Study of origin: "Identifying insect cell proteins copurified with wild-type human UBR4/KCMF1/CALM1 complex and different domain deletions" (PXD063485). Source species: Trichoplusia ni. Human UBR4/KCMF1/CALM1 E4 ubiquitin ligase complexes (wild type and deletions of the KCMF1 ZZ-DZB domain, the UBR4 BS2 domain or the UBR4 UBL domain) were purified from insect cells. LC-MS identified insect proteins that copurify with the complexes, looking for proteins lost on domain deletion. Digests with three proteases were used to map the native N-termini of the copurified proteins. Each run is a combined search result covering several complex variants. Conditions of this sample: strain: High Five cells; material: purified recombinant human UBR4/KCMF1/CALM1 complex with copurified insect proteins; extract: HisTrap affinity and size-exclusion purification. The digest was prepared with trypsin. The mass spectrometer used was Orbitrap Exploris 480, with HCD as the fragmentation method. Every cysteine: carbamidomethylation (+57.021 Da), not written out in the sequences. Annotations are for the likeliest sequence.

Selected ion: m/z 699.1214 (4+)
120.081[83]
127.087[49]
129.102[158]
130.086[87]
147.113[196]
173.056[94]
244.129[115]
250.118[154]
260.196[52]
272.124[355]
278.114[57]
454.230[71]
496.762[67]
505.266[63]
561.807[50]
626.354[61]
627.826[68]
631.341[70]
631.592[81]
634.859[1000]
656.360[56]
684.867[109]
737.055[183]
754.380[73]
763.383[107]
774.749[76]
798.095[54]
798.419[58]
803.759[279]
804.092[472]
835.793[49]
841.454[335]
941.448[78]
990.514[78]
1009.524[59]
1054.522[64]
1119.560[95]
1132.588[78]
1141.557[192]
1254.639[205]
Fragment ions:
| m/z | ion |
|---|---|
| 120.081 | imm. F |
| 129.102 | y1-H2O |
| 130.086 | y1-NH3 |
| 147.113 | y1 |
| 173.056 | b2 |
| 244.129 | a3 |
| 260.196 | y2 |
| 272.124 | b3 |
| 454.230 | b5-H2O |
| 631.341 | y22++++ |
| 631.592 | y22++++ isotope |
| 634.859 | y10++ |
| 737.055 | y19+++ |
| 754.380 | b15-H2O++ |
| 763.383 | b15++ |
| 774.749 | y20+++ |
| 803.759 | y21+++ |
| 804.092 | y21+++ isotope |
| 841.454 | y22+++ |
Rank 1: DGVLSIHRLSGSSTDPHQREIFTLK (good, 90%)
Elemental formula: C121H197N37O39
Intensity explained: 69%
Backbone bonds with an ion: 8 of 24
Protein: glutamine--fructose-6-phosphate transaminase (isomerizing) (LOC113492741, A0A7E5VD55)
Location: 279-303
Taxon: Trichoplusia ni